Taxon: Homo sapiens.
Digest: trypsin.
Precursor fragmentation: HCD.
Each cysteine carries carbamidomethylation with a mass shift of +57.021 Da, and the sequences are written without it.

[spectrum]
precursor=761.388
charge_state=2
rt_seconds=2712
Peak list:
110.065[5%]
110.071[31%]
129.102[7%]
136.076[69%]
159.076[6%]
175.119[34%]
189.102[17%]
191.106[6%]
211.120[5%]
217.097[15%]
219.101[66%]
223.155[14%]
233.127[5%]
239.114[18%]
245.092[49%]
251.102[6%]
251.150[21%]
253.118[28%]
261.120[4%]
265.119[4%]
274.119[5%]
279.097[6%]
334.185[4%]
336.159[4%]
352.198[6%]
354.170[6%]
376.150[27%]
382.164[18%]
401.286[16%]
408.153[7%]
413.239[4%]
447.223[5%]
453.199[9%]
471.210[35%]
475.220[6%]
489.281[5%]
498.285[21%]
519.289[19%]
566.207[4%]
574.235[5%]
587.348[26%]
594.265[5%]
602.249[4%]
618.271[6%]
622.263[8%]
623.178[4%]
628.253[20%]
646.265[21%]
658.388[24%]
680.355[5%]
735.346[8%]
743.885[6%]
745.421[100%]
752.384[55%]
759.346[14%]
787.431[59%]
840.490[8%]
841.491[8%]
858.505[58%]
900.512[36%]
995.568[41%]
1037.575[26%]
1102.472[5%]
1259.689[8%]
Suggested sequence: (ac)-YGYTHLSAGELLR, probability 99%
Molecular formula: C69H104N18O21
From protein: UMP-CMP kinase (CMPK1, P30085)
Taxon: Homo sapiens
Order taken from the database: Y1-T4, G9-E10
Labelled peaks:
  110.071 imm(H)
  136.076 imm(Y)
  159.076 int(SA)
  175.119 y1
  211.120 int(TH-CO)
  223.155 int(HL-CO)
  239.114 int(TH)
  245.092 b2-H2O
  251.150 int(HL)
  265.119 int(YT)
  334.185 int(THL-H2O)
  352.198 int(THL)
  401.286 y3
  408.153 b3-H2O
  413.239 int(GELL)
  489.281 y9-H2O²⁺
  498.285 y9²⁺
  587.348 y5
  646.265 b5-H2O
  658.388 y6
  745.421 y7
  752.384 precursor-H2O²⁺
  759.346 b6-H2O
  840.490 y8-H2O
  841.491 y8-H2O M+1
  858.505 y8
  995.568 y9